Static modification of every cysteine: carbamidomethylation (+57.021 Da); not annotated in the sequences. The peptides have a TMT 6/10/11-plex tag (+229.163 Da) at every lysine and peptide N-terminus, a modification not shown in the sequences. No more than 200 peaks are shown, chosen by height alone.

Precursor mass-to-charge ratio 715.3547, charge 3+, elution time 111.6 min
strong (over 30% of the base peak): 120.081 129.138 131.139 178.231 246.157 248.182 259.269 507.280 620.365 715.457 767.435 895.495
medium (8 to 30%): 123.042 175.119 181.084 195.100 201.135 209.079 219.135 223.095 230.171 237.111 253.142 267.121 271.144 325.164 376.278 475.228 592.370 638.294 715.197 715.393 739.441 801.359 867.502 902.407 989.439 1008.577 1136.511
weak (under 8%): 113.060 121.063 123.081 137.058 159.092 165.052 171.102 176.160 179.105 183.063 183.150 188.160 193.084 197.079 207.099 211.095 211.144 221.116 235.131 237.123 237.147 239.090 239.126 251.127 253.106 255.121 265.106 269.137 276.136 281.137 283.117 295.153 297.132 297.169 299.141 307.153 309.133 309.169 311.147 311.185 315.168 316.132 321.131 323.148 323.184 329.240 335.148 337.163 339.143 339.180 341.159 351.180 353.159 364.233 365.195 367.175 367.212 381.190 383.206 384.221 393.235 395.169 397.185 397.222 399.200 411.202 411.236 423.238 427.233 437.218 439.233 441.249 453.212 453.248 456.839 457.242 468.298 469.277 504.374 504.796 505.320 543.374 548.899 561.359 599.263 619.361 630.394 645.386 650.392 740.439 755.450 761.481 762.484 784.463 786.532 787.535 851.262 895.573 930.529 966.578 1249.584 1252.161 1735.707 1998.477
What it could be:
#1 YNIFQLFSTYYGGDAR (90%)
Modified residues: only the fixed ones
Calculated monoisotopic mass: 2143.0577 Da
Mass error: -7.2 ppm
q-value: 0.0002
Source protein: Maltose phosphorylase (mdxK, O06993)
Precursor neutral mass: 2143.042 Da
Stretches of unproven order: G12-D14
Interpreted peaks: 120.08 = immonium F, 129.14 = reporter ion, 131.14 = reporter ion, 175.12 = y1, 230.17 = tag ion, 246.16 = y2, 393.24 = b1, 475.23 = y5, 507.28 = b2, 592.37 = a3, 620.37 = b3, 638.29 = y6, 739.44 = a4, 740.44 = a4 iso1, 767.44 = b4, 801.36 = y7, 867.50 = a5, 895.50 = b5, 902.41 = y8, 989.44 = y9, 1008.58 = b6, 1136.51 = y10, 1249.58 = y11

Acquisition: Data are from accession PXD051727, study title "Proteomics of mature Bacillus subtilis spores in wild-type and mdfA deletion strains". This sample is of Bacillus subtilis PY79 origin. Experimental condition: strain: PY79; material: mature spores; extract: high pH reversed-phase peptide fraction; fraction: 8. Digest: trypsin. The peptides were measured on Orbitrap Fusion.